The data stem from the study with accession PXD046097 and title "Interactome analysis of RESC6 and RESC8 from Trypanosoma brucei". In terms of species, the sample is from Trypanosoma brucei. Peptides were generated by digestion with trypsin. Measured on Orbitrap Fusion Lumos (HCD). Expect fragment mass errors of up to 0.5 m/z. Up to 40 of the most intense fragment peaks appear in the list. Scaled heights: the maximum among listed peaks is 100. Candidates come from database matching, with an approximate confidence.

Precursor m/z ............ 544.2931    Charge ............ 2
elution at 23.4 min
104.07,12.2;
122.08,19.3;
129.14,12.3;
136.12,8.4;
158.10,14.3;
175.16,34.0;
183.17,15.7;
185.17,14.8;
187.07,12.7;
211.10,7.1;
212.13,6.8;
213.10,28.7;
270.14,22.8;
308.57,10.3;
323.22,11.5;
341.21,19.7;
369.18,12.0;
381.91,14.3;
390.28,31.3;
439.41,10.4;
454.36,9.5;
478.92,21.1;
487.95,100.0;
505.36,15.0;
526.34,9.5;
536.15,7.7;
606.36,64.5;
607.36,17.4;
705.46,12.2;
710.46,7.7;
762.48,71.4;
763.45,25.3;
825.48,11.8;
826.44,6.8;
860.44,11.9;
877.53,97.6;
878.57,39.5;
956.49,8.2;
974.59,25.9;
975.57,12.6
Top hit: LPDGVTDSKR (confidence 99%)
Formula: C45H78N14O17 | Error: +4.3 ppm | Share of listed intensity explained: 75% | Bond coverage: 8 of 9 | Organism: Trypanosoma brucei
Assigned peaks:
  487.95 y9(2+)
  877.53 y8
  762.48 y7
  606.36 y5
  878.57 y8 M+1
  175.16 y1
  390.28 y3
  974.59 y9
  763.45 y7 M+1
  478.92 y9-H2O(2+)
  607.36 y5 M+1
  183.17 a2
  505.36 y4
  158.10 y1-NH3
  381.91 y7(2+)
  975.57 y9 M+1
  705.46 y6
  860.44 y8-NH3
  439.41 y8(2+)
  454.36 a5
  956.49 y9-H2O
  536.15 precursor-NH3(2+)
  211.10 b2